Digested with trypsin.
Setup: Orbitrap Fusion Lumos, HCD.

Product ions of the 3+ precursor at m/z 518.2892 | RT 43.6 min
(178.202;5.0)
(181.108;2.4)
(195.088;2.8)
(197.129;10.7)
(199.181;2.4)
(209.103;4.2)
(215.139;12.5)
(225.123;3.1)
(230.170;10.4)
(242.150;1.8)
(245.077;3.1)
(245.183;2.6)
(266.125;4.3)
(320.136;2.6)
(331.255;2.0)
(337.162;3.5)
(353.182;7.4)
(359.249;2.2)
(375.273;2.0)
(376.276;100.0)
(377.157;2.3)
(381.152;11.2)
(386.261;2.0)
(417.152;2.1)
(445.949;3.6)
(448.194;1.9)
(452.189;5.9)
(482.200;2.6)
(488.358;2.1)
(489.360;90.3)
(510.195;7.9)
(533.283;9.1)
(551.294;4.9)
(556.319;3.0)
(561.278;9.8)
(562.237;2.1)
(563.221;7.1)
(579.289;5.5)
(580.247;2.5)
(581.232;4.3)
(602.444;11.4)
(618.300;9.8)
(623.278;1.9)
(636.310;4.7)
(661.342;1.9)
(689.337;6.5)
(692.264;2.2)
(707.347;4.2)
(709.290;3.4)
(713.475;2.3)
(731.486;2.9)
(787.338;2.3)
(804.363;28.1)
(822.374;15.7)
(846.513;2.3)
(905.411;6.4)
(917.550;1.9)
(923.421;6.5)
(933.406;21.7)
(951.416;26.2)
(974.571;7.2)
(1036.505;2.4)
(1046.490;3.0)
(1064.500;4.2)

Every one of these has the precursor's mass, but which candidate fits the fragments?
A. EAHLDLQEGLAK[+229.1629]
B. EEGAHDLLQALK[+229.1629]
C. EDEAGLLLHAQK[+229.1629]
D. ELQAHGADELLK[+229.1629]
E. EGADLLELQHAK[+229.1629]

ELQAHGADELLK[+229.1629], listed as D.

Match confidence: 99%
Peak identities: int AH-CO = 181.108, int HG = 195.088, int AH = 209.103, a2 = 215.139, b2-H2O = 225.123, tag ion = 230.170, int LQ = 242.150, int DE = 245.077, y2++ = 245.183, int AHG = 266.125, int QAH = 337.162, b3-H2O = 353.182, y1-NH3 = 359.249, y1 = 376.276, int HGAD = 381.152, y2 = 489.360, a5 = 551.294, y8++ = 556.319, b5-H2O = 561.278, b5 = 579.289, y3 = 602.444, b6-H2O = 618.300, b6 = 636.310, b7-H2O = 689.337, b7 = 707.347, y4-H2O = 713.475, y4 = 731.486, b8-H2O = 804.363, b8 = 822.374, y5 = 846.513, y6 = 917.550, a9 = 923.421, b9-H2O = 933.406, b9 = 951.416, y7 = 974.571, a10 = 1036.505, b10-H2O = 1046.490, b10 = 1064.500